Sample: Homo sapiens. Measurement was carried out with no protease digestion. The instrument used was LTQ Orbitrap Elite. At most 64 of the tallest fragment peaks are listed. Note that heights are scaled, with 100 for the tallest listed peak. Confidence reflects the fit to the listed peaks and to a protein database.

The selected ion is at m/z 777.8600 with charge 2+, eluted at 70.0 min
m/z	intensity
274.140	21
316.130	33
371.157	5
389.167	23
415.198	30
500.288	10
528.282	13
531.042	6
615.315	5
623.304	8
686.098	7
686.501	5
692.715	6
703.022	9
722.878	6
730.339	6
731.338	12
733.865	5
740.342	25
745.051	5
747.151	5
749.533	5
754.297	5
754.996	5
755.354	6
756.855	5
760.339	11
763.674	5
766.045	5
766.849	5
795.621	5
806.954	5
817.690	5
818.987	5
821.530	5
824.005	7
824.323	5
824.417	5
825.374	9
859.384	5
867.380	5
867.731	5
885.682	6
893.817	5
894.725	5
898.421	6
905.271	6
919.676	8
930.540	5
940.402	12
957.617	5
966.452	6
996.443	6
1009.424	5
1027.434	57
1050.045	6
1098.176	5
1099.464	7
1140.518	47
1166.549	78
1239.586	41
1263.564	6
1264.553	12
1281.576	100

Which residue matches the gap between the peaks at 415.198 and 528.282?
It works out to 113.084, which fits leucine or isoleucine (L/I) (residue mass 113.084).

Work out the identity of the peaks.
274.14 y3, 316.13 b2, 371.16 y4-H2O, 389.17 y4, 415.20 b3, 500.29 a4, 528.28 b4, 615.32 b5, 730.34 b6, 731.34 b13-H2O^2, 740.34 b13^2, 825.37 y8, 859.38 b7, 940.40 y9, 996.44 b8, 1009.42 y10-H2O, 1027.43 y10, 1140.52 y11, 1166.55 b10, 1239.59 y12, 1263.56 b11-H2O, 1281.58 b11

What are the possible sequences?
WEVISDEHGIDPTG (confident)